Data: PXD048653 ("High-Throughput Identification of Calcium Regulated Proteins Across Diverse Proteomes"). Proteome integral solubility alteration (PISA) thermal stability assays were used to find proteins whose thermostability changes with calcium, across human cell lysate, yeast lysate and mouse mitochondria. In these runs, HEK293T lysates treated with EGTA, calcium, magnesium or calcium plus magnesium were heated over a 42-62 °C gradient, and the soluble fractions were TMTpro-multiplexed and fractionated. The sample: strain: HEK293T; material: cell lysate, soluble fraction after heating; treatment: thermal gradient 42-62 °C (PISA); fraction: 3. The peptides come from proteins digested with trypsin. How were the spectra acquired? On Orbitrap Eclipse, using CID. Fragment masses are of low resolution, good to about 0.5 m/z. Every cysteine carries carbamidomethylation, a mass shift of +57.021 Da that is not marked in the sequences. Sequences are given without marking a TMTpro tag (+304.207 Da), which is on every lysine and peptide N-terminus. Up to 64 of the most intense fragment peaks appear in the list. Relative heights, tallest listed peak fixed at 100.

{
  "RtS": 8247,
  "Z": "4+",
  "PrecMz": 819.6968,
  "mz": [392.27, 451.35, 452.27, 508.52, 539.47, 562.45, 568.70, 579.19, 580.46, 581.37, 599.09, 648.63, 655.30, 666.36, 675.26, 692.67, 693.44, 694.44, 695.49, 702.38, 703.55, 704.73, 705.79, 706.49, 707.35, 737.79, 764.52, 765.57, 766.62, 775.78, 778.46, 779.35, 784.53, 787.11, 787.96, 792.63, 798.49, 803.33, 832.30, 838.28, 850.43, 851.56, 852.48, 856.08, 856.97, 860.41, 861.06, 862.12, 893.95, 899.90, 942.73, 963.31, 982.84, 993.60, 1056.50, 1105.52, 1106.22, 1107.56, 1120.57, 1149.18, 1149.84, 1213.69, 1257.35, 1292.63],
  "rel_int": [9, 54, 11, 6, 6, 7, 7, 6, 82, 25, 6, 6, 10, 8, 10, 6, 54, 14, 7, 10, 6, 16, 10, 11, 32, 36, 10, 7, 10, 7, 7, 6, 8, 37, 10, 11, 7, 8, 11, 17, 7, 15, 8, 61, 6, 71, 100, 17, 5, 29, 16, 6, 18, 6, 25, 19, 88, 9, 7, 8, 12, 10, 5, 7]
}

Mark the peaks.
  451.35 y1
  580.46 y2
  693.44 y3
  764.52 y4
  851.56 y5
  787.11 b8²⁺
  860.41 b9²⁺
  982.84 b11²⁺
  1056.50 b12²⁺
  1105.52 b13²⁺
  1149.18 b14²⁺
  562.45 y2-H2O
  452.27 y1 iso1
  581.37 y2 iso1
  694.44 y3 iso1

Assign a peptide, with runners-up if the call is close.
KLGVENCYFPM[Oxidation]FVSQSALEK
Confidence: 99%

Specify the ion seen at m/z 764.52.
The peak at m/z 764.52 belongs to y4, i.e. the last 4 residues (ALEK), charge 1+.

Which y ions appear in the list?
y1, y2, y3, y4 and y5.

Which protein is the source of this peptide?
Bifunctional glutamate/proline--tRNA ligase (EPRS1, P07814), residues 1070 to 1089.